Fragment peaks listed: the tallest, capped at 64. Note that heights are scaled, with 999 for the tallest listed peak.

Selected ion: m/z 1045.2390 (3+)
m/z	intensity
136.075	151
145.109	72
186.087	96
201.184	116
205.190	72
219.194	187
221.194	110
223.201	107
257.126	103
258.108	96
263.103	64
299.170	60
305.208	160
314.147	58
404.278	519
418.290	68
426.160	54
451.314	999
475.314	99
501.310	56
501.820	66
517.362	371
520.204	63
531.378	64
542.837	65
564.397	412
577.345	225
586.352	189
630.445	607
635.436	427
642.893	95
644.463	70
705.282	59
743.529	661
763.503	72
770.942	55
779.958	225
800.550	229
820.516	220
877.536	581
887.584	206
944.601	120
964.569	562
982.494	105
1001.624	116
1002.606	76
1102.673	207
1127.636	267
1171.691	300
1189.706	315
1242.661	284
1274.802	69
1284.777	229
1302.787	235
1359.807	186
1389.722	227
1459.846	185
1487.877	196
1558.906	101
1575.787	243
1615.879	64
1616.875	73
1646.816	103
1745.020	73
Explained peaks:
| m/z | ion |
|---|---|
| 451.314 | y(1) +K[iTRAQ8plex] |
| 564.397 | y(2) +I |
| 635.436 | y(3) +A |
| 820.516 | y(5) +GQ |
| 877.536 | y(6) +G |
| 964.569 | y(7) +S |
| 1127.636 | y(8) +Y |
| 1242.661 | y(9) +D |
| 1389.722 | y(10) +F |
| 1575.787 | y(12) +GE |
| 1646.816 | y(13) +A |
| 404.278 | b(1) +[iTRAQ8plex]-V |
| 517.362 | b(2) +L |
| 630.445 | b(3) +L |
| 743.529 | b(4) +L |
| 800.550 | b(5) +G |
| 887.584 | b(6) +S |
| 944.601 | b(7) +G |
| 1001.624 | b(8) +G |
| 1102.673 | b(9) +T |
| 1189.706 | b(10) +S |
| 1302.787 | b(11) +I |
| 1359.807 | b(12) +G |
| 1487.877 | b(13) +Q |
| 1558.906 | b(14) +A |
| 1171.691 | b(10)-H2O |
| 1284.777 | b(11)-H2O |
| 186.087 | internal GQ |
| 258.108 | internal AGE |
| 263.103 | internal FD |
| 299.170 | internal IGQ |
| 314.147 | internal GQAG |
| 136.075 | immonium Y |
Leading candidate: [iTRAQ8plex]-VLLLGSGGTSIGQAGEFDYSGGQAIK[iTRAQ8plex]
Estimated probability: 99%
Molecular formula: C125[13C]14H225N35[15N]2O44 | Calculated monoisotopic mass: 3132.6917 Da | Precursor mass error: +1.1 ppm | Share of listed intensity explained: 75%

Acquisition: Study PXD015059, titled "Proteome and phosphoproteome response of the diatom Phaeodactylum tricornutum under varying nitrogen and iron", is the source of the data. Taxon: Phaeodactylum tricornutum. Conditions of this sample: material: cells. The proteins underwent trypsin digestion. The measurements were made on LTQ Orbitrap Velos.